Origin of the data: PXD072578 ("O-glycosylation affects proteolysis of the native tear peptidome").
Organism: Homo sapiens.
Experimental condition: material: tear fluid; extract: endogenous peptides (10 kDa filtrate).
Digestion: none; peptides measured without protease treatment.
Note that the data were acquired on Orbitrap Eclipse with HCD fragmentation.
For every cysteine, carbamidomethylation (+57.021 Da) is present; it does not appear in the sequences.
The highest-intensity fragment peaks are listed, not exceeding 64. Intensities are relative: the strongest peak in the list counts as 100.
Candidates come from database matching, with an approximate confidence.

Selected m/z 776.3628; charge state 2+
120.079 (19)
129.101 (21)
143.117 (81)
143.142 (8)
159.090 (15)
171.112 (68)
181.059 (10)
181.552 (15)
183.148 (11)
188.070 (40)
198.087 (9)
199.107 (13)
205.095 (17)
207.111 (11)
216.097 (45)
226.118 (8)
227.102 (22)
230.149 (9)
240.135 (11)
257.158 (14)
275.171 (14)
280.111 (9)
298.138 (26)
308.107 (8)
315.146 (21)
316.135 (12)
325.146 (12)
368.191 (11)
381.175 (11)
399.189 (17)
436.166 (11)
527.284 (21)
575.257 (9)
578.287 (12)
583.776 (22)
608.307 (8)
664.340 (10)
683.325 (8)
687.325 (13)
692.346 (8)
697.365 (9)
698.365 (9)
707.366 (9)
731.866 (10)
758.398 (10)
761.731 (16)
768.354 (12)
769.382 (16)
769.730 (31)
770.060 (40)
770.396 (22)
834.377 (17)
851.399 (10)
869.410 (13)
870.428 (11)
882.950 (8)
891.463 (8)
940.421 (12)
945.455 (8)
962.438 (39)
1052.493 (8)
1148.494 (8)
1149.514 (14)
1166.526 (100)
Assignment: AVSQPEATKCFQW [99%]
Modified residues: only the fixed ones
Intensity explained: 46%
Cleavages seen: 6 of 12
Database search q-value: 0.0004
Protein: Lactotransferrin (LTF, P02788)
Residues: 29-41
Organism: Homo sapiens
What each peak is: [(205.095, "y1+"), (768.354, "y5+"), (869.410, "y6+"), (940.421, "y7+"), (1166.526, "y9+"), (583.776, "y9++"), (171.112, "b2+"), (683.325, "b7+"), (315.146, "y2-H2O+"), (316.135, "y2-NH3+"), (851.399, "y6-H2O+"), (1149.514, "y9-NH3+"), (575.257, "y9-NH3++"), (240.135, "b3-H2O+"), (368.191, "b4-H2O+"), (143.117, "a2+"), (230.149, "a3+"), (298.138, "int PEA"), (436.166, "int CFQ"), (527.284, "int PEATK"), (120.079, "imm F"), (159.090, "imm W")]